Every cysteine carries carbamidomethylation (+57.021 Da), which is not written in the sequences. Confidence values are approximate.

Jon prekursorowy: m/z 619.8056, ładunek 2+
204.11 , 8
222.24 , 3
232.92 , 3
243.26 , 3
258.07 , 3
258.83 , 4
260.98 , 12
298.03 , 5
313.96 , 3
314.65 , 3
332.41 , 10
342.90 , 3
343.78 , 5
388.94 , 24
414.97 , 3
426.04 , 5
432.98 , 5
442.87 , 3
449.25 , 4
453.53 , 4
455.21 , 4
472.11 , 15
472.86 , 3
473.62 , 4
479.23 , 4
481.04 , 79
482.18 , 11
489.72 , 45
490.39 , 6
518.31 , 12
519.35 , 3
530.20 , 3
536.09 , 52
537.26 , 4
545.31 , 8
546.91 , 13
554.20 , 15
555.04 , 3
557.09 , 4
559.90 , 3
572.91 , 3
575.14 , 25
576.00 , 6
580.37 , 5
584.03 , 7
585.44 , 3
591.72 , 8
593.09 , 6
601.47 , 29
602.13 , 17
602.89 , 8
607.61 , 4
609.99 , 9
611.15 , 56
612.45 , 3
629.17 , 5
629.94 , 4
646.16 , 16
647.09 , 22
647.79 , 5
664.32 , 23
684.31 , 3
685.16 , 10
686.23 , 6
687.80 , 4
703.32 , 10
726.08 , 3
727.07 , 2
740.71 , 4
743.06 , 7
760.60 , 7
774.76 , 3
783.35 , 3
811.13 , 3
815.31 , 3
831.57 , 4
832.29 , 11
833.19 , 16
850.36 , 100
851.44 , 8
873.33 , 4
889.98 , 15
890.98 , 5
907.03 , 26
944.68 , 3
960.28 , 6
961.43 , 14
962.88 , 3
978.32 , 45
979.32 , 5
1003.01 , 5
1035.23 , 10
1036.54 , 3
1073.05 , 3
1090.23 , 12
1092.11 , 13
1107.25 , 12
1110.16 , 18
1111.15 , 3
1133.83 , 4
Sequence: MEQWQGFKGK
Estimated confidence: very high, 99%
Other candidates: none in contention
PTMs: none | Calculated monoisotopic mass: 1237.5914 Da | Explained intensity: 49% | Cleavages seen: 9 of 9 | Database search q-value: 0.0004 | Source protein: Formate acetyltransferase (C8U37_10827, A0A2T5IKY9) | Protein positions: 1-10 | Taxon: Trichococcus patagoniensis | Neutral mass: 1237.597 Da
Fragment matches: {"y2": 204.11, "a2": 232.92, "b2": 260.98, "b3": 388.94, "y4": 479.23, "y8^2": 489.72, "y5": 536.09, "y5+i": 537.26, "a4 or b9^2": 546.91, "y9^2": 554.20, "b4-H2O": 557.09, "b4": 575.14, "b4+i": 576.00, "y6-NH3": 647.09, "y6": 664.32, "b5-H2O": 685.16, "b5-H2O+i": 686.23, "b5": 703.32, "b6-NH3": 743.06, "y7-NH3": 833.19, "y7": 850.36, "y7+i": 851.44, "b7": 907.03, "y8": 978.32, "y8+i": 979.32, "b8": 1035.23, "b9": 1092.11, "y9": 1107.25}

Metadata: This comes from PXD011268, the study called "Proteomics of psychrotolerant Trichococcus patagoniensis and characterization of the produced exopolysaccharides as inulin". The specimen is from Trichococcus patagoniensis. The sample: strain: DSM 18806T; material: cells; treatment: growth at 0 °C; extract: French press lysate, in-gel tryptic digest; fraction: gel slice b. The proteins had been digested by trypsin. Setup: LTQ Orbitrap, CID. The fragment scans are low resolution (about ±0.5 m/z).